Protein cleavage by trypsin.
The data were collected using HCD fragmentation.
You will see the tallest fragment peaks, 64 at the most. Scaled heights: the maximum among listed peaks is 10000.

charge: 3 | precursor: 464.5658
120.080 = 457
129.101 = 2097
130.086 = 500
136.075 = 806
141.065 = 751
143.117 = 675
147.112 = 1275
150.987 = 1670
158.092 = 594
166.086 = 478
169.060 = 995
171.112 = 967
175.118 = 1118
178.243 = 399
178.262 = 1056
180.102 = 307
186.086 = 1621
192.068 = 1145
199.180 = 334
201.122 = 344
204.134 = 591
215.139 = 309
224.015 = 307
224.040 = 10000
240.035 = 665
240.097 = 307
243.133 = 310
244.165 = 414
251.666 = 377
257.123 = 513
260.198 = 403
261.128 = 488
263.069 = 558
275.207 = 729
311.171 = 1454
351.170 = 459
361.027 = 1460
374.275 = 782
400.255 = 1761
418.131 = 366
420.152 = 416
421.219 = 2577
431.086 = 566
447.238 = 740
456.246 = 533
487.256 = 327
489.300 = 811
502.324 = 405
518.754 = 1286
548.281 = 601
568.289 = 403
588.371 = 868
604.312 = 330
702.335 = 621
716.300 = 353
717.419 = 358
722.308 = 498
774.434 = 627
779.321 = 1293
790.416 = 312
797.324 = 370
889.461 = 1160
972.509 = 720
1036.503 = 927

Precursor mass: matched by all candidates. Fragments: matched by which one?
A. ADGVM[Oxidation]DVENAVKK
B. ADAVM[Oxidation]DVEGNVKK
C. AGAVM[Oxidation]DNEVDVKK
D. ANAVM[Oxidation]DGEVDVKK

Answer: D (ANAVM[Oxidation]DGEVDVKK). b and y ions matched: 3 for A, 3 for B, 6 for C and 13 for D.

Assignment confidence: 0.99
Fragment matches: y1-H2O 129.101; b2 186.086; y9^2+ 518.754; y1 147.112; y8 889.461; b2-NH3 169.060; y9 1036.503; y5 588.371; y4 489.300; y3 374.275; y2 275.207; y7 774.434; a2 158.092; b3 257.123; y1-NH3 130.086; y10^2+ 568.289; y6 717.419; b3-NH3 240.097